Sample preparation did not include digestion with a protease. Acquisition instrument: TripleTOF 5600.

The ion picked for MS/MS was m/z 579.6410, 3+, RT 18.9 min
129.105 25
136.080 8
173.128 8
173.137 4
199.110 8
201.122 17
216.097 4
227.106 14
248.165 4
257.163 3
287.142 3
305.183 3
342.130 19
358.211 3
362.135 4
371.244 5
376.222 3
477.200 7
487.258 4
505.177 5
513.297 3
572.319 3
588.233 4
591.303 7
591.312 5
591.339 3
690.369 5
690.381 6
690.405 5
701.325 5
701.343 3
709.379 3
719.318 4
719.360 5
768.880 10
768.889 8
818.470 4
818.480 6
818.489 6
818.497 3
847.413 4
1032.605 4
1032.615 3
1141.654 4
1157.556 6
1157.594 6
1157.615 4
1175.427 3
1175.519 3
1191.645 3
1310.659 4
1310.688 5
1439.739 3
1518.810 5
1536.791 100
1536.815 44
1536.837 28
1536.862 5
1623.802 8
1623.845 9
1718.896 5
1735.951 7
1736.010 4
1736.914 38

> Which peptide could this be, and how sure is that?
{"LSPEDYTLKVSQAGKT": "99%"}

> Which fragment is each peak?
a2 (173.128) | b2 (201.122) | y2 (248.165) | int. AGK (257.163) | y3 (305.183) | int. PED (342.130) | y4-H2O (358.211) | y4 (376.222) | y5-NH3 (487.258) | y6 (591.312) | y7 (690.381) | int. PEDYTL (719.318) | y14²⁺ (768.889) | y8 (818.470) | y10 (1032.605) | y12 (1310.688) | y13 (1439.739) | y14-H2O (1518.810) | y14 (1536.791) | y15 (1623.802) | precursor (1736.914)

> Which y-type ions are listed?
y2, y3, y4, y6, y7, y8, y10, y12, y13, y14 and y15.

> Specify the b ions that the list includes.
b2.